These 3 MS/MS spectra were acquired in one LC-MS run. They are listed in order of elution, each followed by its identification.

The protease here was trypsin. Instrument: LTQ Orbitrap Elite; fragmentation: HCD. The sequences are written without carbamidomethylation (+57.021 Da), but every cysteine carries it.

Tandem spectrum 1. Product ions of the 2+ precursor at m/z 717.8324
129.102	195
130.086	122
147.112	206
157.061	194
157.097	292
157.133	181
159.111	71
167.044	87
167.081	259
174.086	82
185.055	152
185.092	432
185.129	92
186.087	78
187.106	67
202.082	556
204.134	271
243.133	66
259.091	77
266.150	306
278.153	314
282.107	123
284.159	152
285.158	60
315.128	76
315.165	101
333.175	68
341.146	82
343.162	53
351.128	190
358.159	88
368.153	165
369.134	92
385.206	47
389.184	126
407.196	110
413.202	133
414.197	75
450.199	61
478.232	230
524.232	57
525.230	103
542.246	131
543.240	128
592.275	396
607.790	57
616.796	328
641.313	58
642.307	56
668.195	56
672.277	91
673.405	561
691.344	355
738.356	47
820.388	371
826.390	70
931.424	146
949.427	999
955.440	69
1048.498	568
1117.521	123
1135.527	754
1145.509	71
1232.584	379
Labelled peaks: 147.112 y1 +K, 278.153 y2 +M, 407.196 y3 +E, 478.232 y4 +A, 592.275 y5 +N, 691.344 y6 +V, 820.388 y7 +E, 949.427 y8 +E, 1048.498 y9 +V, 1135.527 y10 +S, 1232.584 y11 +P, 616.796 y11(2+), 202.082 b2 +SN, 129.102 y1-H2O, 130.086 y1-NH3, 389.184 y3-H2O, 931.424 y8-H2O, 1117.521 y10-H2O, 607.790 y11-H2O(2+), 185.055 b2-NH3, 282.107 b3-NH3, 368.153 b4-H2O, 174.086 a2, 157.097 int PS-CO, 159.111 int SV-CO, 167.081 int PS-H2O, 185.092 int PS, 186.087 int NA, 187.106 int SV, 259.091 int EE, 266.150 int PSV-H2O, 284.159 int PSV, 285.158 int VNA, 315.128 int NAE, 343.162 int EVN, 358.159 int VEE, 413.202 int PSVE, 414.197 int EVNA, 542.246 int PSVEE, 641.313 int PSVEEV
Possible sequences:
  SNPSVEEVNAEMK at M+1 - 0.99
Formula: C58H96N16O24S | Intensity explained: 77% | Backbone bonds with an ion: 11 of 12

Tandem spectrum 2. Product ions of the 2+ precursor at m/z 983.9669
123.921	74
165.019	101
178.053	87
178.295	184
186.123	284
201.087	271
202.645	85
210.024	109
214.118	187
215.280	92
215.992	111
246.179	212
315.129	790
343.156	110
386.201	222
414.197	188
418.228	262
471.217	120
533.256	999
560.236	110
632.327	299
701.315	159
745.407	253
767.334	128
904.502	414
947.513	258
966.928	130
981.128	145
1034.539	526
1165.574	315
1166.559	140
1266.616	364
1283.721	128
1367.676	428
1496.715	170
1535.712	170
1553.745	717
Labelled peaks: 246.179 y2 +VK, 418.228 y4 +GD, 533.256 y5 +N[+0.9840], 632.327 y6 +V, 745.407 y7 +L, 947.513 y9 +TT, 1034.539 y10 +S, 1165.574 y11 +M, 1266.616 y12 +T, 1367.676 y13 +T, 1496.715 y14 +E, 1553.745 y15 +G, 201.087 b2 +AE, 315.129 b3 +N, 414.197 b4 +V, 471.217 b5 +G, 701.315 b7 +ET, 1535.712 y15-H2O, 386.201 a4, 186.123 int NV-CO, 214.118 int NV
Possible sequences:
  AENVGETTMSTTLVN[+0.9840]GDVK - 0.99
Formula: C80H135N21O34S | Intensity explained: 77% | Backbone bonds with an ion: 14 of 18

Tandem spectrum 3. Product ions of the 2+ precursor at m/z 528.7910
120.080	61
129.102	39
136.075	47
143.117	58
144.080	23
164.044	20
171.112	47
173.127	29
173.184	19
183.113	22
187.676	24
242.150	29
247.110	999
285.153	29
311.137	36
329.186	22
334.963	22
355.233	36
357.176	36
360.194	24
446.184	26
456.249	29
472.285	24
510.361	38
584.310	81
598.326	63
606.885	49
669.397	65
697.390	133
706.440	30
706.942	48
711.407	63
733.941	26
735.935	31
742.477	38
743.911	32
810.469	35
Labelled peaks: 247.110 y2 +PM, 360.194 y3 +L, 171.112 b2 +VA, 357.176 b4 +EG, 456.249 b5 +V, 584.310 b6 +Q, 697.390 b7 +L, 810.469 b8 +L, 143.117 a2, 242.150 int QL, 285.153 int GVQ, 355.233 int QLL
Possible sequences:
  VAEGVQLLPM - 0.99
Formula: C47H81N11O14S | Intensity explained: 63% | Backbone bonds with an ion: 6 of 9 | Peptide ends: one end was not made by the enzyme